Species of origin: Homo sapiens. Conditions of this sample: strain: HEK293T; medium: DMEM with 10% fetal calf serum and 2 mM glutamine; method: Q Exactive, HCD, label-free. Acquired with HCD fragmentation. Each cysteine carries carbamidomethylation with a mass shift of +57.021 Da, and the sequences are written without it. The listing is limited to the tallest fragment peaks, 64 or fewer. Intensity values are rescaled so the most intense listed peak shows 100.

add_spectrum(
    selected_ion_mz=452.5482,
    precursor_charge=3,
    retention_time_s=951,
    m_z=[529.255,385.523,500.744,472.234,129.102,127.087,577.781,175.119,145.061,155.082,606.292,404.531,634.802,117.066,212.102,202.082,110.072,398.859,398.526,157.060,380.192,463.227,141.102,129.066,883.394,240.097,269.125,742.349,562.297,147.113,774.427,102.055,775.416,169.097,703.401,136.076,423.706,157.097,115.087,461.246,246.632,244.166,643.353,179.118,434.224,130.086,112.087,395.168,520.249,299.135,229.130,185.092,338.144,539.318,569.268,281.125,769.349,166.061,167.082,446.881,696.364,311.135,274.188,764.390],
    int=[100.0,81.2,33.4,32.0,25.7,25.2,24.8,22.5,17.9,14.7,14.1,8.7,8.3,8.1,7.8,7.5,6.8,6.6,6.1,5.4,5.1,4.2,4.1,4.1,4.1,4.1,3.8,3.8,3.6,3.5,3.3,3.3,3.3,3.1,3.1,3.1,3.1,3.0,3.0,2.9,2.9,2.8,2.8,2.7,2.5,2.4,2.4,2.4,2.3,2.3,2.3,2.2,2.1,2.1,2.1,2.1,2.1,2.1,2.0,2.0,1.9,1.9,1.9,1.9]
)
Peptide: SGGPGGPSPSERDR [99%]
PTMs: none; Monoisotopic mass: 1354.6226 Da; Intensity explained: 78%; Cleavages seen: 9 of 13; Precursor neutral mass: 1354.623 Da; Order taken from the database: P9-D13
Interpreted peaks: y1 175.119, y6(2+) 380.192, y7(2+) 423.706, y8(2+) 472.234, y9(2+) 500.744, y10(2+) 529.255, y11(2+) 577.781, y11(3+) 385.523, y12(2+) 606.292, y12(3+) 404.531, y13(2+) 634.802, b2 145.061, b3 202.082, b4 299.135, y6-NH3 742.349, y8-H2O(2+) 463.227, y10-H2O(2+) 520.249, y11-NH3(2+) 569.268, b4-H2O 281.125, b5-H2O 338.144, b6-H2O 395.168, a2 117.066, int(GP-CO) 127.087, int(GP) 155.082, int(PS-CO) 157.097, int(PS-H2O) 167.082, int(PS) 185.092, int(GGP) 212.102, int(GGPG) 269.125, Imm-E 102.055, Imm-R-NH3 112.087